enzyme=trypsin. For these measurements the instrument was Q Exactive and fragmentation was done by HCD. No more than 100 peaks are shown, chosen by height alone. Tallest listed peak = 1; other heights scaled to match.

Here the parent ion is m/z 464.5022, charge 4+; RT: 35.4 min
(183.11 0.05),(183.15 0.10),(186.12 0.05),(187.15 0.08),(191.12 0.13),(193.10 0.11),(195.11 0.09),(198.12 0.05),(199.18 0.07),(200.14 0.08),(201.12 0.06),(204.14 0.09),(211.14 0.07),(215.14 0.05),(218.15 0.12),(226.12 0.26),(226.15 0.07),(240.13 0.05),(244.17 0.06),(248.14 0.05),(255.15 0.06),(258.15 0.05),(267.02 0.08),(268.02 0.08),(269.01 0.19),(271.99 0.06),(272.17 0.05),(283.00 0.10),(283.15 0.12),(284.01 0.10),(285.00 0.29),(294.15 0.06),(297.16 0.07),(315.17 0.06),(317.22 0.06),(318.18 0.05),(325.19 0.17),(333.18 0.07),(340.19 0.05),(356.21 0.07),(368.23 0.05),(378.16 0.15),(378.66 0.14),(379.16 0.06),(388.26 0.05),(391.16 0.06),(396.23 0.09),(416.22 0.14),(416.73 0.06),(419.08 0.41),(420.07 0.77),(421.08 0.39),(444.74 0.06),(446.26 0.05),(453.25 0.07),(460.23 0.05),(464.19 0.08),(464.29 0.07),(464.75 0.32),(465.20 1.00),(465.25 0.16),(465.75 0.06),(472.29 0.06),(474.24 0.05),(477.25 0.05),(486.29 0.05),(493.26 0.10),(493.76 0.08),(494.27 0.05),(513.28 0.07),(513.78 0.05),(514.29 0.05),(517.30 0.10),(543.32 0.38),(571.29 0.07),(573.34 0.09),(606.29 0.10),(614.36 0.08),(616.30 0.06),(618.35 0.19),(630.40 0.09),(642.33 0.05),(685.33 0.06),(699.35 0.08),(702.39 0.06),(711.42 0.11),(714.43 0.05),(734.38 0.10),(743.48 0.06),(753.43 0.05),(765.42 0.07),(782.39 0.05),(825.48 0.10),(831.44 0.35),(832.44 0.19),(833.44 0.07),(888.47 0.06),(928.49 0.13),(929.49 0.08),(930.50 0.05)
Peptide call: (+57.02)-APQVYTIPPPKEQMAK (0.65)
Measured neutral mass: 1853.980 Da
Fragment ions: y2 (218.15), y4 (477.25), y5 (606.29), y6 (734.38), y7 (831.44), y7^2+ (416.22), y8 (928.49), y9^2+ (513.28), b2 (226.12), b4 (453.25), y2-18 (200.14), y2-17 (201.12), y4-17 (460.23), b6-18 (699.35), a2 (198.12), int. PQV (325.19), int. PKEQMA (685.33), int. PQVYTI (702.39), y7^2+ iso1 (416.73), y9^2+ iso1 (513.78), y9^2+ iso2 (514.29), y7 iso1 (832.44), y7 iso2 (833.44), y8 iso1 (929.49), y8 iso2 (930.50)